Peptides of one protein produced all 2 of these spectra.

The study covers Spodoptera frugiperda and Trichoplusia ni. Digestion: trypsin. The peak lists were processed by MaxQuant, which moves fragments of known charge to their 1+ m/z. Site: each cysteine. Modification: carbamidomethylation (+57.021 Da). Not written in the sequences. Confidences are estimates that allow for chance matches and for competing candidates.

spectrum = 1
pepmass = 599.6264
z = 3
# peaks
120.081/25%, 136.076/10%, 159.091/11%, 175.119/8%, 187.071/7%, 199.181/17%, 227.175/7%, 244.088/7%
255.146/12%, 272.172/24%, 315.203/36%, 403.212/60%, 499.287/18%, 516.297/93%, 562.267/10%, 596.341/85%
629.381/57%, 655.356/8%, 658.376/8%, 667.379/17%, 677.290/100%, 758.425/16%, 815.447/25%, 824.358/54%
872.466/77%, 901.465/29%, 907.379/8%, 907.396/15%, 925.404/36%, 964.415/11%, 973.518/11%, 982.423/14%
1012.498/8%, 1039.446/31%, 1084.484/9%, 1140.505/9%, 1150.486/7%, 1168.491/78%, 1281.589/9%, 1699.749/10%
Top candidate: RFEEDFTGGELIMPR
Estimated probability: 99%
Identified fragments: 120.081: imm. F, 175.119: y1, 187.071: int GE, 199.181: int LI-CO, 227.175: int LI, 255.146: y2-NH3, 272.172: y2, 403.212: y3, 516.297: y4, 562.267: b4, 629.381: y5, 677.290: b5, 758.425: y6, 815.447: y7, 824.358: b6, 872.466: y8, 907.396: b7-H2O, 925.404: b7, 964.415: b8-H2O, 973.518: y9, 982.423: b8, 1039.446: b9, 1150.486: b10-H2O, 1168.491: b10, 1281.589: b11

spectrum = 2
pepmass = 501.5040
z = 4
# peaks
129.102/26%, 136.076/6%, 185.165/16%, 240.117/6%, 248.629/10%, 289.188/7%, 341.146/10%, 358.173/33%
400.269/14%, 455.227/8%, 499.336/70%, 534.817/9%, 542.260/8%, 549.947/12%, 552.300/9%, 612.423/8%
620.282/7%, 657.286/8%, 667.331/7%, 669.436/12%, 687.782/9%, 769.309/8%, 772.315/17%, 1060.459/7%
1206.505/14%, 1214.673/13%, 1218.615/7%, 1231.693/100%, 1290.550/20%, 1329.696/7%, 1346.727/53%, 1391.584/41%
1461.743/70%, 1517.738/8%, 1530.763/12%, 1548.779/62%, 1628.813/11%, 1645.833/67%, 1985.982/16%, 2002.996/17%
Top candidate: KNDPSDDYRDQGLVRPK
Estimated probability: 99%
Identified fragments: 129.102: y1-H2O, 136.076: imm. Y, 341.146: b3-NH3, 358.173: b3, 400.269: y3, 455.227: b4, 499.336: y4, 534.817: y9^2+, 542.260: b5, 612.423: y5, 657.286: b6, 669.436: y6, 687.782: b12-NH3^2+, 772.315: b7, 1206.505: b10, 1214.673: y10-NH3, 1231.693: y10, 1329.696: y11-NH3, 1346.727: y11, 1391.584: b12, 1461.743: y12, 1530.763: y13-H2O, 1548.779: y13, 1628.813: y14-NH3, 1645.833: y14, 2002.996: precursor

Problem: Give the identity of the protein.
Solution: U3 small nucleolar RNA-associated protein 25 homolog (LOC113504781, A0A7E5WQJ0, Trichoplusia ni).

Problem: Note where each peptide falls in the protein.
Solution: KNDPSDDYRDQGLVRPK (326-342), RFEEDFTGGELIMPR (377-391).

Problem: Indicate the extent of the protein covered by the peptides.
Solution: Of 747 residues, they cover 32 (4%).